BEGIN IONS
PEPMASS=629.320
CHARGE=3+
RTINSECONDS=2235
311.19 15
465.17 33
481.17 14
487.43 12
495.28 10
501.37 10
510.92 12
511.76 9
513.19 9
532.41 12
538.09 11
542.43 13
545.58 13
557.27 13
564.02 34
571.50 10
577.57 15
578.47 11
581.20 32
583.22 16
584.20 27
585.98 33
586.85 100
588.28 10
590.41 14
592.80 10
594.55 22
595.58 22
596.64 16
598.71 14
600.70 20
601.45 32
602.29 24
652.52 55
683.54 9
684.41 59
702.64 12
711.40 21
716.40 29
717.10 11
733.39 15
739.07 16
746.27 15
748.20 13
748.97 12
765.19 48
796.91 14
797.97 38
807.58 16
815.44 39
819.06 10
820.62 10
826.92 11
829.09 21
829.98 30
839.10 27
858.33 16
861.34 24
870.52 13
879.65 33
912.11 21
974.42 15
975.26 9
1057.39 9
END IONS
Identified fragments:
586.85	y15+++
684.41	y12++
765.19	y6
879.65	y15++
465.17	y4
829.98	y14++
861.34	b9
711.40	b13++
912.11	y7
974.42	b10
733.39	b7
796.91	b15++
870.52	b16++ or y15-H2O++
748.20	y13++ or y6-NH3
513.19	y8++
975.26	b10 isotope
Peptide call: AGVYKLTGAIM[+15.9949]HYGNM[+15.9949]K
Est. probability: 0.98
PTMs: oxidation on M11 and oxidation on M16
Elemental formula: C83H132N22O24S2
Monoisotopic mass: 1884.9226 Da
Explained intensity: 35%
Bonds covered: 9 of 16
Protein match: Myosin-6 (Myh6, Q02566)
Protein's organism: Mus musculus
Order not fixed by the main ion series: A1-G2, Y4-K5, L6-T7, G8-A9, H12-Y13, G14-N15, M16-K17

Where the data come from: The sample was prepared from Mus musculus. Protease: trypsin. Spectra were acquired by CID fragmentation; the instrument was LTQ Orbitrap Discovery. The fragment scans are low resolution (about ±0.5 m/z).